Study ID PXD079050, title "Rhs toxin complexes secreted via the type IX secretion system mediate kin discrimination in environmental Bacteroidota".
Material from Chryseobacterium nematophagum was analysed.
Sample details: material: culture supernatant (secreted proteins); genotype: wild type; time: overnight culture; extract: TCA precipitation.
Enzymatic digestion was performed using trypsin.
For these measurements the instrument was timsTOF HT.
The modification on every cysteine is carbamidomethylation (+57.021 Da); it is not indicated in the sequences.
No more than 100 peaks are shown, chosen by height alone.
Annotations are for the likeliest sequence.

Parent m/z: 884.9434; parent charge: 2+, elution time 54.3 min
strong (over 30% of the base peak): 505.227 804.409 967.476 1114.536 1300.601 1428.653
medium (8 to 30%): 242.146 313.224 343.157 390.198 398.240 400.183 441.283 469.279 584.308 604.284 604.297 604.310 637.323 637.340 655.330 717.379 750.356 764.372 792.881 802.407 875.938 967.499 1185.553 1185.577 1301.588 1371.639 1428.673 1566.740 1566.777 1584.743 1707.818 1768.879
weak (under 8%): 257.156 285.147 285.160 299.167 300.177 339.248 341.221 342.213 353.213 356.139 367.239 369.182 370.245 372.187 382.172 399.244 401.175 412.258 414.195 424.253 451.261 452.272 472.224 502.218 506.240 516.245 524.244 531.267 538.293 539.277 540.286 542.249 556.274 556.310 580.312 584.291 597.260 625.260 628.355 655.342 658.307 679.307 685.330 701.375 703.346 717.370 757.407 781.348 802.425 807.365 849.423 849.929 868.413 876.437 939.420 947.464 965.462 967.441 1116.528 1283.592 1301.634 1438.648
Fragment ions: y3 = 390.198 | y4 = 505.227 | y5 = 604.297 | y6 = 717.379 | y7 = 804.409 | y8 = 967.476 | y9 = 1114.536 | y10 = 1185.577 | y11 = 1300.601 | y12 = 1371.639 | y13 = 1428.673 | y14^2 = 764.372 | y15 = 1584.743 | y15^2 = 792.881 | y16^2 = 849.423 | b3 = 242.146 | b4 = 341.221 | b5 = 398.240 | b6 = 469.279 | b7 = 584.308 | b8 = 655.342 | b9 = 802.407 | b10 = 965.462 | y3-18 = 372.187 | y10-18^2 = 584.291 | y11-17 = 1283.592 | y15-18 = 1566.740 | b6-18 = 451.261 | b8-18 = 637.323 | b10-18 = 947.464 | a4 = 313.224 | a5 = 370.245 | a6 = 441.283 | a7 = 556.310 | precursor-18^2 = 875.938 | precursor = 1768.879 | b5 13C = 399.244 | y16^2 13C = 849.929 | precursor-18^2 13C = 876.437
Peptide: ALGVGADAFYSLVDNEK
Probability: 0.99
Formula: C79H121N19O27
Error: +2.4 ppm
Matched intensity: 62%
Cleavages seen: 14 of 16
Source protein: T9SS C-terminal target domain-containing protein (D1632_04965, A0A3M7LFJ5)
Residues: 624-640
Species: Chryseobacterium nematophagum
Stretches of unproven order: N15-K17